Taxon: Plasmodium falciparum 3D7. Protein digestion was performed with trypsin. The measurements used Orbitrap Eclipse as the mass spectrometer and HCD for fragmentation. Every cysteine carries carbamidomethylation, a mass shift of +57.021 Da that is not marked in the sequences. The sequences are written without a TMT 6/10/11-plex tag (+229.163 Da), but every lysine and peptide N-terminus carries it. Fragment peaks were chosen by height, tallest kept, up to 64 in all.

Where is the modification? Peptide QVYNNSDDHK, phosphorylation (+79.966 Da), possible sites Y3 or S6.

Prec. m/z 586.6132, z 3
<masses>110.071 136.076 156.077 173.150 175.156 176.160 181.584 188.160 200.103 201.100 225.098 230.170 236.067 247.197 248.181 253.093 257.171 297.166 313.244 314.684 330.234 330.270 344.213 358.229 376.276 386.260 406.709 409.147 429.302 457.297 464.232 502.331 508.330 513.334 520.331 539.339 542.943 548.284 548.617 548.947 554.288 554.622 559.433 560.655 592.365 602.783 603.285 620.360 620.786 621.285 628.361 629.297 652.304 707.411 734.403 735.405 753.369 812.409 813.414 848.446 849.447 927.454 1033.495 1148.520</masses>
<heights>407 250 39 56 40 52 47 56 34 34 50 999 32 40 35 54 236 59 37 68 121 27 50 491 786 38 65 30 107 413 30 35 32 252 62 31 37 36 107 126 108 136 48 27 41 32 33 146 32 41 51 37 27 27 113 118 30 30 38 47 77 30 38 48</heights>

Localized to S6: QVYNNS(ph)DDHK. There is a fit between b3 at 620.360, b4 at 734.403 and b5 at 848.446 and S6, and none between b3 at 620.360, b4 at 734.403 and b5 at 848.446 and Y3.

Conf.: high
Labelled peaks: 110.071 is imm. H | 136.076 is imm. Y | 225.098 is internal-DH-CO | 230.170 is tag ion | 253.093 is internal-DH | 257.171 is y2++ | 314.684 is y3++ | 330.234 is a1 | 358.229 is b1 | 376.276 is y1 | 406.709 is y5-H3PO4++ | 429.302 is a2 | 457.297 is b2 | 513.334 is y2 | 592.365 is a3 | 620.360 is b3 | 628.361 is y3 | 734.403 is b4 | 812.409 is y5-H3PO4 | 848.446 is b5